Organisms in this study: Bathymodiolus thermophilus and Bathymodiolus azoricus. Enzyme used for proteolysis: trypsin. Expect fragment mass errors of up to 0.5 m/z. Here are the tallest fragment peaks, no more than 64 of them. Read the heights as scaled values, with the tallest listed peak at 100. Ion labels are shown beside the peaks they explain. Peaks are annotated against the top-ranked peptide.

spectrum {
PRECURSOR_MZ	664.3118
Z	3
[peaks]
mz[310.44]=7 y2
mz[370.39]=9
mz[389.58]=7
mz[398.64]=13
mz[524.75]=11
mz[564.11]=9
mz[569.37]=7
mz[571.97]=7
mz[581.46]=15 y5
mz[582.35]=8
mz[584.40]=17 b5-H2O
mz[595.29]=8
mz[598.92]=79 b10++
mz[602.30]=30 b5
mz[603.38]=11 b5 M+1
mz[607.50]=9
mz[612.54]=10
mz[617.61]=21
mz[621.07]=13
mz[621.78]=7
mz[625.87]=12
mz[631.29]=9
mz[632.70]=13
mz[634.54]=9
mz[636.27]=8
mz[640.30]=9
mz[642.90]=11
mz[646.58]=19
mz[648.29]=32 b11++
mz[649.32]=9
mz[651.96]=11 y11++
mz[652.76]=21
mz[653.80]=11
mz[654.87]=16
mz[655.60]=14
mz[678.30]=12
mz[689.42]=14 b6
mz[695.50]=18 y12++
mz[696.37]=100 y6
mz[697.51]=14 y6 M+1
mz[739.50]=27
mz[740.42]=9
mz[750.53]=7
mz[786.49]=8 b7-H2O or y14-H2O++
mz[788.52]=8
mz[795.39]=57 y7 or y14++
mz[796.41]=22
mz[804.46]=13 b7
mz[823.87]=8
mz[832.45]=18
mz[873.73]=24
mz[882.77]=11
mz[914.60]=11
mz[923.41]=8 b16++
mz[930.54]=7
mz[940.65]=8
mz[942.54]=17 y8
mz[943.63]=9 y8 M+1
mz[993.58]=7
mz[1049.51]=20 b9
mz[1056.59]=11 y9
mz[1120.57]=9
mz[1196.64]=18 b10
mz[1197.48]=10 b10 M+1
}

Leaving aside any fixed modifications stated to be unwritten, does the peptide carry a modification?
No modifications to list.

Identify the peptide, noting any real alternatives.
1. WSQSLSDMNFVDGTIYK (99%)